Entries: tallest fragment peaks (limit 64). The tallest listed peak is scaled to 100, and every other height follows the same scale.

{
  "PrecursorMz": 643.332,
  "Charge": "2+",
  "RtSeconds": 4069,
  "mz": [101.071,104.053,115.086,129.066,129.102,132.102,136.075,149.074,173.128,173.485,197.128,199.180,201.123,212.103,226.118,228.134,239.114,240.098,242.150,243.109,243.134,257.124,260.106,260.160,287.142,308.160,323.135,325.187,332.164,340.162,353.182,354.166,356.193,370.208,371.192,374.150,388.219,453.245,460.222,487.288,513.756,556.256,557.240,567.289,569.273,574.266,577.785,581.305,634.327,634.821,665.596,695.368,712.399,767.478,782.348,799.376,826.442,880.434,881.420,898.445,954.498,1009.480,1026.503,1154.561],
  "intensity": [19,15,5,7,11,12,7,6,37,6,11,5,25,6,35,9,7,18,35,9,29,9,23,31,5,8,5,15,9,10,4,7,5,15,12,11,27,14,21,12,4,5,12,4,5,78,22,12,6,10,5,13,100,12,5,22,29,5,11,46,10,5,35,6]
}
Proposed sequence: SLMQNPQVQQL - very high, 99%
Modifications: none
Share of listed intensity explained: 84%
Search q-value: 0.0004
Organism: Homo sapiens
Measured neutral mass: 1284.649 Da
Stretches of unproven order: S1-L2, P6-Q7
Annotated peaks:
y6: 712.399
b5: 574.266
b8: 898.445
a2: 173.128
internal PQ: 226.118
y2-H2O: 242.150
b9: 1026.503
y2: 260.160
y7: 826.442
y2-NH3: 243.134
y3: 388.219
b2: 201.123
internal MQ: 260.106
b7: 799.376
b4: 460.222
immonium Q: 101.071
immonium M: 104.053
internal PQV: 325.187
y3-H2O: 370.208
internal PQVQ: 453.245
y6-NH3: 695.368
y3-NH3: 371.192
y1: 132.102
y4: 487.288
internal PQVQQ: 581.305
b5-NH3: 557.240
b8-NH3: 881.420
internal MQN: 374.150
prec-NH3 2+: 634.821
internal QNP: 340.162
y8: 954.498
internal QQ: 257.124
internal QN: 243.109
b3: 332.164
internal QV: 228.134
prec-H2O 2+: 634.327
b10: 1154.561
internal NP: 212.103
internal QVQ: 356.193
b9-NH3: 1009.480
b5-H2O: 556.256
b7-NH3: 782.348
b8-H2O: 880.434

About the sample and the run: Taxon: Homo sapiens. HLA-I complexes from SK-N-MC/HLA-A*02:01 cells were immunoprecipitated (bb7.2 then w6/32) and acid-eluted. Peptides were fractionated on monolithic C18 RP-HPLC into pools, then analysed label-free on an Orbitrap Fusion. Sample details: run type: fraction series; strain: SK-N-MC expressing HLA-A*02:01; material: cells; health: Ewing sarcoma; treatment: interferon gamma; dose: 100 IU/mL; time: 24 h; extract: HLA class I peptides (bb7.2 immunoprecipitation); fraction: 8. The experiment did not involve protease digestion of the sample. The peptide ions were fragmented by HCD; the mass spectrometer was Orbitrap Fusion.